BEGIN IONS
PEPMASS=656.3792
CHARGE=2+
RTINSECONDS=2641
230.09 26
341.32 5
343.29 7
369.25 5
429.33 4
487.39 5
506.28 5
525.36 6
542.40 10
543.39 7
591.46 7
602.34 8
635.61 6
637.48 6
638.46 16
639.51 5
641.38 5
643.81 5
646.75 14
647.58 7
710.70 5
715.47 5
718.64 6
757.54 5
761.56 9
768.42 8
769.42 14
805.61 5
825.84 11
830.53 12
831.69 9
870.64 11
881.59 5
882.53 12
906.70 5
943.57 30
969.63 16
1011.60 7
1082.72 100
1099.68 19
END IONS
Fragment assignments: y3 +PVK 343.29, y5 +D[Carbamidomethyl]S 602.34, y6 +I 715.47, y7 +D 830.53, y8 +L 943.57, y10 +GV 1099.68, b4 369.25, b8 882.53, b9 +S 969.63, y10-NH3 1082.72, a4 341.32
Proposed peptide: IVGVLDID[Carbamidomethyl]SPVK
Estimated probability: 70%
Also possible: other 30%
Neutral mass: 1310.744 Da

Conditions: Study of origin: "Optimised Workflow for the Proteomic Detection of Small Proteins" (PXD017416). The sample derives from Bacillus subtilis subsp. subtilis str. 168. The sample: strain: 168 trp+; material: cells (intracellular proteins); extract: Lys-C digest; method: LTQ Orbitrap Elite, CID. Tandem mass spectra were obtained by CID. Fragment m/z values are accurate only to about 0.5.